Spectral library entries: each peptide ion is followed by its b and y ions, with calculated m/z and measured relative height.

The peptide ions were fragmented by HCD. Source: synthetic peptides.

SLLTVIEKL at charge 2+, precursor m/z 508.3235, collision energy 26
132.102, 4 <y1> / 201.123, 75 <b2> / 260.197, 15 <y2> / 314.207, 22 <b3> / 389.239, 12 <y3> / 408.265, 14 <y7^2> / 415.255, 11 <b4> / 442.776, 2 <b8^2> / 464.808, 1 <y8^2> / 502.324, 28 <y4> /
514.324, 4 <b5> / 601.392, 32 <y5> / 627.408, 3 <b6> / 702.440, 79 <y6> / 756.450, 3 <b7> / 815.524, 100 <y7> / 884.545, 2 <b8>

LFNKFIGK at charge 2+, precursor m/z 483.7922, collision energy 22
147.113, 11 <y1> / 204.134, 28 <y2> / 261.160, 37 <b2> / 317.218, 7 <y3> / 353.716, 15 <y6^2> / 375.203, 7 <b3> / 427.250, 49 <y7^2> / 464.287, 16 <y4> / 503.298, 9 <b4> / 592.382, 13 <y5> /
650.366, 8 <b5> / 706.425, 100 <y6> / 763.450, 19 <b6> / 820.472, 8 <b7> / 853.493, 24 <y7>

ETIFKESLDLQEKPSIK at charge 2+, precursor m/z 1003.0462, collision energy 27
147.113, 8 <y1> / 344.182, 15 <b3> / 444.282, 100 <y4> / 491.250, 10 <b4> / 572.377, 27 <y5> / 748.388, 24 <b6> / 757.925, 24 <y13^2> / 831.459, 37 <y14^2> / 835.420, 15 <b7> / 888.001, 10 <y15^2> /
929.993, 20 <b16^2> / 942.562, 29 <y8> / 948.504, 10 <b8> / 1057.589, 29 <y9> / 1063.531, 31 <b9> / 1170.673, 15 <y10> / 1176.615, 10 <b10> / 1257.705, 39 <y11> / 1304.673, 10 <b11> / 1386.747, 56 <y12> /
1433.716, 14 <b12> / 1514.842, 22 <y13> / 1561.811, 37 <b13> / 1661.911, 10 <y14>

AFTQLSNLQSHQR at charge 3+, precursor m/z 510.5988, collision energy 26
175.119, 4 <y1> / 219.113, 21 <b2> / 264.138, 1 <y4^2> / 303.178, 5 <y2> / 320.160, 6 <b3> / 384.709, 3 <y6^2> / 440.236, 4 <y3> / 441.731, 6 <y7^2> / 485.247, 33 <y8^2> / 527.268, 18 <y4> /
541.789, 58 <y9^2> / 561.303, 2 <b5> / 605.818, 26 <y10^2> / 648.335, 7 <b6> / 655.327, 13 <y5> / 656.342, 100 <y11^2> / 729.876, 3 <y12^2> / 768.411, 4 <y6> / 882.454, 4 <y7> / 969.486, 10 <y8> /
1082.570, 7 <y9>

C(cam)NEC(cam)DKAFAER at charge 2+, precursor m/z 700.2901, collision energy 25
175.119, 65 <y1> / 275.081, 62 <b2> / 304.162, 20 <y2> / 375.199, 58 <y3> / 404.123, 61 <b3> / 498.732, 18 <y8^2> / 522.267, 69 <y4> / 563.253, 45 <y9^2> / 564.154, 17 <b4> / 593.304, 100 <y5> /
620.275, 55 <y10^2> / 679.181, 52 <b5> / 721.399, 90 <y6> / 807.276, 10 <b6> / 836.426, 48 <y7> / 878.313, 30 <b7> / 996.457, 86 <y8> / 1025.381, 25 <b8> / 1096.419, 9 <b9> / 1125.499, 64 <y9> /
1225.461, 22 <b10> / 1239.542, 6 <y10>

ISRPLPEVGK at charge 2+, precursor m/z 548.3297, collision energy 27
147.113, 33 <y1> / 201.123, 4 <b2> / 204.134, 100 <y2> / 303.203, 66 <y3> / 332.711, 5 <b6^2> / 357.224, 25 <b3> / 397.232, 11 <b7^2> / 432.245, 3 <y4> / 446.766, 5 <b8^2> / 448.272, 3 <y8^2> /
475.277, 4 <b9^2> / 491.788, 6 <y9^2> / 529.298, 28 <y5> / 567.361, 39 <b5> / 664.414, 2 <b6> / 739.435, 19 <y7> / 793.457, 100 <b7> / 892.525, 61 <b8> / 949.547, 34 <b9> / 982.568, 3 <y9>

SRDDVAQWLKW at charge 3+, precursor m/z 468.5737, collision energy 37
205.097, 4 <y1> / 237.601, 2 <b4^2> / 244.140, 2 <b2> / 333.192, 27 <y2> / 359.167, 4 <b3> / 446.276, 7 <y3> / 474.194, 100 <b4> / 573.263, 52 <b5> / 632.355, 5 <y4> / 644.300, 23 <b6> /
760.414, 1 <y5> / 772.358, 11 <b7> / 958.438, 2 <b8>

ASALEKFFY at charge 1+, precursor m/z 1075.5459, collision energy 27
230.114, 8 <b3> / 343.198, 15 <b4> / 472.240, 36 <b5> / 600.335, 17 <b6> / 604.313, 29 <y4> / 733.356, 9 <y5> / 747.404, 100 <b7> / 846.440, 3 <y6> / 894.472, 58 <b8>